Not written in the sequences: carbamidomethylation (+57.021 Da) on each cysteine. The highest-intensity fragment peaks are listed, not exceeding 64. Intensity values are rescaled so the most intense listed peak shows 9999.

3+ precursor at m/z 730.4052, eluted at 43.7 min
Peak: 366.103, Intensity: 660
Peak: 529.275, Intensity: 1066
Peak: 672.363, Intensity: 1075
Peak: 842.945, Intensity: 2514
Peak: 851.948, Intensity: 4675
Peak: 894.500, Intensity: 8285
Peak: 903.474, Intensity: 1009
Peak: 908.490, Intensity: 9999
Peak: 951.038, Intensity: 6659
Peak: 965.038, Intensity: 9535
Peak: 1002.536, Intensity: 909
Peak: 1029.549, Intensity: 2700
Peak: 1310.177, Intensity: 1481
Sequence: ISRGDGGLFVLAREGSSLLEL [90%]
Theoretical neutral mass: 2188.1852 Da | Explained intensity: 64% | Bond coverage: 7 of 20 | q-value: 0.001 | Observed mass: 2188.194 Da | Order not shown by the fragments: I1-D5, G6-F9, L11-S17
Labelled peaks: 529.28 (b(5)), 842.95 (b(17)-H2O 2+), 851.95 (b(17) 2+), 903.47 (b(9)), 908.49 (b(18) 2+), 965.04 (b(19) 2+), 1002.54 (b(10)), 1029.55 (b(20) 2+)

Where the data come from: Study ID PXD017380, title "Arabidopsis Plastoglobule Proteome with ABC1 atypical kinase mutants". Source species: Arabidopsis thaliana. Experimental condition: strain: Col-0; time: 2.5 weeks growth; medium: soil, 16 hour photoperiod. Peptides were produced with trypsin as the protease. The peptides were measured on Q Exactive.